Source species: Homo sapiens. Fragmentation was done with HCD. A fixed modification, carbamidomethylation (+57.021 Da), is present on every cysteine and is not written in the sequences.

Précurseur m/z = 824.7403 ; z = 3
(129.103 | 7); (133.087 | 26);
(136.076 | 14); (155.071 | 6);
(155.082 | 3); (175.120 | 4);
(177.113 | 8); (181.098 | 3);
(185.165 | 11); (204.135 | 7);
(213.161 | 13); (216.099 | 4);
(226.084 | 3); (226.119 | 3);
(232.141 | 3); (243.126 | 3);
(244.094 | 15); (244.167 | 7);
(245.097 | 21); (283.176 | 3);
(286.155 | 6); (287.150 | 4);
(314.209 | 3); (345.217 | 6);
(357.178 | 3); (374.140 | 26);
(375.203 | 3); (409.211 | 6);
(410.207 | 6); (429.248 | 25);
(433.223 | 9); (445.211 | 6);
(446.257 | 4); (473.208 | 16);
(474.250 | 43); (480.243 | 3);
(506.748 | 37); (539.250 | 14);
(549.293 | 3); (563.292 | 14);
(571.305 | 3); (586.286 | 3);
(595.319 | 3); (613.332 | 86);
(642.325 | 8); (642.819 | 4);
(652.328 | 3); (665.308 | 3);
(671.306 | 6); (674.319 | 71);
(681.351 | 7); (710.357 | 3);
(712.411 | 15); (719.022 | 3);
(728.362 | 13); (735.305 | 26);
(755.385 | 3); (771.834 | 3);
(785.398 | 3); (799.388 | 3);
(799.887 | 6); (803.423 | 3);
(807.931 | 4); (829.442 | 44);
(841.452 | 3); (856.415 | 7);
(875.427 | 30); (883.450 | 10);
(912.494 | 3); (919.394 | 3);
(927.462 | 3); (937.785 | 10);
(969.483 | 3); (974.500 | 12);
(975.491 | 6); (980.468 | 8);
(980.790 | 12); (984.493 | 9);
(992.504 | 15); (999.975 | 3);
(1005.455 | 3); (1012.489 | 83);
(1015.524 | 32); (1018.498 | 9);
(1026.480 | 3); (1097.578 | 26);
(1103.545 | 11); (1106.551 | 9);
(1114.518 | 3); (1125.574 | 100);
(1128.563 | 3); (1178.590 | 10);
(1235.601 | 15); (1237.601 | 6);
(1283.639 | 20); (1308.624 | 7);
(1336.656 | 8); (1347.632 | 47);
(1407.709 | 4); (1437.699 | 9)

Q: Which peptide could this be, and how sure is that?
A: {"RGPYPPSQEIPM[+15.9949]EVFDPSPQGK": "very strong, 99%"}

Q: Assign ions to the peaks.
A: y2 = 204.14, y4 = 429.25, y6 = 613.33, y7 = 728.36, y8 = 875.43, y9 = 974.50, y10 = 1103.55, y12 = 1347.63, y12(2+) = 674.32, y18(2+) = 999.98, b4 = 474.25, b5 = 571.31, b5(2+) = 286.16, b7 = 755.39, b8 = 883.45, b9 = 1012.49, b9(2+) = 506.75, b10 = 1125.57, b10(2+) = 563.29, b14(2+) = 799.39, y1-18 = 129.10, y6-18 = 595.32, y7-18 = 710.36, y12-64 = 1283.64, y12-18(2+) = 665.31, b8-18(2+) = 433.22, a9 = 984.49, a10 = 1097.58, internal GP = 155.08, internal SQ = 216.10, internal PQ = 226.12, internal PM[+15.9949] = 245.10, internal PM[+15.9949]E = 374.14, internal PPSQ = 410.21, internal YPPS = 445.21, internal PM[+15.9949]EV = 473.21, internal PPSQE = 539.25, internal PM[+15.9949]EVFD = 735.31, Imm-Y = 136.08

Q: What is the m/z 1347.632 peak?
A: At m/z 1347.632 the ion is y12, which denotes the last 12 residues (PMEVFDPSPQGK), charge 1+.

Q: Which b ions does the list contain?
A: b4, b5, b7, b8, b9, b10 and b14.

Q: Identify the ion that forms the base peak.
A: m/z 1125.574 is assigned as b10, that is, the first 10 residues (RGPYPPSQEI), charge 1+.

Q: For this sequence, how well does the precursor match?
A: The m/z calculates to 824.7336, so the error is +8.1 ppm.